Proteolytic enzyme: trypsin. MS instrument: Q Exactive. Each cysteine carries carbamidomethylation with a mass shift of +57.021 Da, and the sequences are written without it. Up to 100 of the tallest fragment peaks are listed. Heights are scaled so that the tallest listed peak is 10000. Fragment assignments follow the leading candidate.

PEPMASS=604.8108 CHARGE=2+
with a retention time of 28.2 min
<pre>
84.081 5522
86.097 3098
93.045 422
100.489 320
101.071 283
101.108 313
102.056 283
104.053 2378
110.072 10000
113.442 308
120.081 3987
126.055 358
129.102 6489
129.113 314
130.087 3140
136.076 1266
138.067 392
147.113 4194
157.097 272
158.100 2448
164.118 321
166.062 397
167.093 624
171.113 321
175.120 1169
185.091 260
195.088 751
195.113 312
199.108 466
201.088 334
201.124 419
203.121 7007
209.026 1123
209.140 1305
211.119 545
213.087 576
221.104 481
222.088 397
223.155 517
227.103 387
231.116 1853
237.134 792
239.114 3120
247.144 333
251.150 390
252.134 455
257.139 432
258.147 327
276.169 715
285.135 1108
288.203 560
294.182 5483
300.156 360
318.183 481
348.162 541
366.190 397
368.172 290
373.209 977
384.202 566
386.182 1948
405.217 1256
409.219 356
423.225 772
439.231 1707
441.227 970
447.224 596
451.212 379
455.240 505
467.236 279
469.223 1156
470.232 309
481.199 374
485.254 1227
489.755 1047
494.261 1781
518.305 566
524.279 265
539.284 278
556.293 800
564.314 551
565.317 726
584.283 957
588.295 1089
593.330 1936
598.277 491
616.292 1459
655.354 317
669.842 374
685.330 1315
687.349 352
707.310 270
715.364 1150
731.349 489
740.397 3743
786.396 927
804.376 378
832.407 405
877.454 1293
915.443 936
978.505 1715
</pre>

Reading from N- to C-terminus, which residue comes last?
Lysine (K).

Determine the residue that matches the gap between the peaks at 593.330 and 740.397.
Peak-to-peak difference 147.067; matches phenylalanine (F), residue mass 147.068.

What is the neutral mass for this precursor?
It is 1207.607 Da, since (m/z − 1.00728) × 2 gives that value.

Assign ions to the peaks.
84.081,immonium K-NH3
101.108,immonium K
102.056,immonium E
104.053,immonium M
110.072,immonium H
120.081,immonium F
129.102,y1-H2O
130.087,y1-NH3
147.113,y1
171.113,internal VA
201.088,internal AE
201.124,internal VT
203.121,a2
211.119,internal TH-CO
221.104,internal TH-H2O
231.116,b2
239.114,internal TH
247.144,internal FV
257.139,internal HF-CO
276.169,y2-H2O
285.135,internal HF
294.182,y2
300.156,internal VAE
318.183,internal FVA
368.172,internal THF-H2O
384.202,internal HFV
386.182,internal THF
405.217,y3-H2O
423.225,y3
439.231,y7^2
441.227,a4
447.224,internal FVAE
451.212,b4-H2O
455.240,internal HFVA
469.223,b4
485.254,internal VTHF
489.755,y8^2
494.261,y4
588.295,a5
593.330,y5
598.277,b5-H2O
616.292,b5
715.364,b6
740.397,y6
786.396,b7
877.454,y7
915.443,b8
978.505,y8

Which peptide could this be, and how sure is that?
- MVTHFVAEFK: 99%

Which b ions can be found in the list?
b2, b4, b5, b6, b7 and b8.

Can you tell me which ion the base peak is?
Ion: immonium H. m/z: 110.072. Corresponds to the immonium ion of histidine.